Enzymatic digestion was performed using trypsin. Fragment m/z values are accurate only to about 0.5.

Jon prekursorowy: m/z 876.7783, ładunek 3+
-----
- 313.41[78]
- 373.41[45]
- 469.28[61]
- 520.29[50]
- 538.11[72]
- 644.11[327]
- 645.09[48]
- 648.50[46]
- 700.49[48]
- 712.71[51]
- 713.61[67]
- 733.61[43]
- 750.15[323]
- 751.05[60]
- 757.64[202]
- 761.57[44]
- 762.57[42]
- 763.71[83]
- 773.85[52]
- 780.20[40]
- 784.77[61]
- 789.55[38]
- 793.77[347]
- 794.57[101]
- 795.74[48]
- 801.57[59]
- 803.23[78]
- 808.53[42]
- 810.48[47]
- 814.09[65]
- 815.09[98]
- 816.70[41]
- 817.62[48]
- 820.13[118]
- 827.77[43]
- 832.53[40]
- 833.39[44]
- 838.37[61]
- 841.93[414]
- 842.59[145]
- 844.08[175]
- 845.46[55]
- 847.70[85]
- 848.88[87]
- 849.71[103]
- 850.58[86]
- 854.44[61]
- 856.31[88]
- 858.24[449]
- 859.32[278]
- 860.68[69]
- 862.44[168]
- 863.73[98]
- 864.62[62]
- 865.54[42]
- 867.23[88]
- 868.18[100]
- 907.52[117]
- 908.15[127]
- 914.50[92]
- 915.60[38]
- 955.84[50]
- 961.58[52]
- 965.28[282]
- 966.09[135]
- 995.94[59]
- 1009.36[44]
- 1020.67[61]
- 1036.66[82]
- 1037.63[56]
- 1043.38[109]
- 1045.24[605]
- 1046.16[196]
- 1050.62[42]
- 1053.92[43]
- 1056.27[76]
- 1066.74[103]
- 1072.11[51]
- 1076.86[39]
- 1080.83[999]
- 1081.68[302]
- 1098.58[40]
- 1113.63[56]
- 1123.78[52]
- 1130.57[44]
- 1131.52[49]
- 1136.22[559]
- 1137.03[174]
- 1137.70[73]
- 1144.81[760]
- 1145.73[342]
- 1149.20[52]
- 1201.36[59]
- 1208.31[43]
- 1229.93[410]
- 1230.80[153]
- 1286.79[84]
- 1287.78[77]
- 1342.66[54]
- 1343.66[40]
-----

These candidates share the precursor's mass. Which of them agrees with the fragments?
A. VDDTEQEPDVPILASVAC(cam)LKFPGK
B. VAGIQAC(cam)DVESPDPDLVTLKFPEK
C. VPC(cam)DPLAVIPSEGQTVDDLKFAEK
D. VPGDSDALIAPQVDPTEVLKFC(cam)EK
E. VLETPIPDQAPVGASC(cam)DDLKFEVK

Best fit: B
b and y ions matched in the spectrum: 5 for A, 26 for B, 5 for C, 4 for D and 6 for E.

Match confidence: 99%
Explained peaks:
1080.83,y19++
1144.81,y20++
1045.24,y18++
858.24,y15++
1229.93,y22++
793.77,y14++
644.11,y11++ or y17+++
750.15,y13++
965.28,y17++
844.08,y23+++
862.44,y7
820.13,y22+++
907.52,y16++
1043.38,b10
914.50,b9
1286.79,y11
763.71,y20+++
1287.78,y11 isotope
469.28,b5
1342.66,b13
961.58,y8
520.29,y4
700.49,b7
648.50,y5
1130.57,b11
761.57,y6
1343.66,b13 isotope
915.60,b9 isotope